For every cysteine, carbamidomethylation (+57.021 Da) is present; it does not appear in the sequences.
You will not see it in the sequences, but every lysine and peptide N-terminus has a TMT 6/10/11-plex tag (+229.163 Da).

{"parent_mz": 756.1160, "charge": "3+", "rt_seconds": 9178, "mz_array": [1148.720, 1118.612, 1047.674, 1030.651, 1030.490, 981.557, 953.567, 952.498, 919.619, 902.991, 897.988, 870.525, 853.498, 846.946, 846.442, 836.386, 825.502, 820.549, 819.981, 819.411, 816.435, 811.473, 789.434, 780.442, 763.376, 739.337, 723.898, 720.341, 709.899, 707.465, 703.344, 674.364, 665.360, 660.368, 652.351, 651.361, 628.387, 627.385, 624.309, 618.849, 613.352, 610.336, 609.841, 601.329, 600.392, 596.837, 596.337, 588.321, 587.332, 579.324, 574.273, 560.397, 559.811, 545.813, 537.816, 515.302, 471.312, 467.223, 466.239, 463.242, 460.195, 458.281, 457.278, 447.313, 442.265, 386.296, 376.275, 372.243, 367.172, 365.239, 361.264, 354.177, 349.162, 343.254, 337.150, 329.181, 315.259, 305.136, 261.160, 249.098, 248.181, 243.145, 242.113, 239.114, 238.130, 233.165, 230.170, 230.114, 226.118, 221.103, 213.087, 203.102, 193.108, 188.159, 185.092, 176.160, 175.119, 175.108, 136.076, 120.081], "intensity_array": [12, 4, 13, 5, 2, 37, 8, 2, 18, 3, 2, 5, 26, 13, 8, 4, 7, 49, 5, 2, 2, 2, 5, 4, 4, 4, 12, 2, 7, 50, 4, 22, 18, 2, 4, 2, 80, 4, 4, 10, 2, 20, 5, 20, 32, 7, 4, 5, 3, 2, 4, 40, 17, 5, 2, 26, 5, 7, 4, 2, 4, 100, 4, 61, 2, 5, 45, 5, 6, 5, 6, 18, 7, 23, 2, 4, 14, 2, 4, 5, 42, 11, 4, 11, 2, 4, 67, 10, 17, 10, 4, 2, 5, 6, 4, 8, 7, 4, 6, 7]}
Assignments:
120.081	F immonium
221.103	internal-HT-H2O
226.118	internal-PQ
230.114	internal-TQ
230.170	whole tag
233.165	internal-LF-CO
239.114	internal-HT
261.160	internal-LF
315.259	a1
329.181	internal-TQV
343.254	b1
349.162	internal-QHT-H2O
354.177	internal-PQQ
367.172	internal-QHT
376.275	y1
442.265	internal-TQVL
447.313	y2
458.281	b2
466.239	internal-HTQV
515.302	b3
559.811	b8 2+
560.397	y3
600.392	a4
601.329	b9-H2O 2+
610.336	b9 2+
628.387	b4
665.360	b10-H2O 2+
674.364	b10 2+
707.465	y4
720.341	internal-PQQHTQ
723.898	b11 2+
780.442	b12 2+
811.473	y12-NH3 2+
819.981	y12 2+
820.549	y5
825.502	a6
853.498	b6
919.619	y6
953.567	a7
981.557	b7
1030.651	y7-NH3
1047.674	y7
1118.612	b8
1148.720	y8
Likeliest peptide: IN(+0.98)GIPQQHTQVLFIAK
Probability: 0.99
PTMs: deamidation on N2
Formula: C99[13C]8H174N24[15N]2O27
Calculated monoisotopic mass: 2265.3251 Da
Precursor mass error: +0.5 ppm
Share of listed intensity explained: 77%
Cleavages seen: 14 of 15
Species: Homo sapiens
Neutral mass: 2265.326 Da
Residues the ladder does not order: P5-Q6

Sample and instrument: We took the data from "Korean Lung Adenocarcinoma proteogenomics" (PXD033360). Sample origin: Homo sapiens. The sample: material: lung tissue; clinical group: never-smoker lung adenocarcinoma without EGFR or ALK alteration; extract: tryptic peptides, high-pH reversed-phase fraction, global proteome; fraction: 14. Peptides were produced with trypsin as the protease. Peptides were fragmented with HCD and the spectra were recorded on Q Exactive.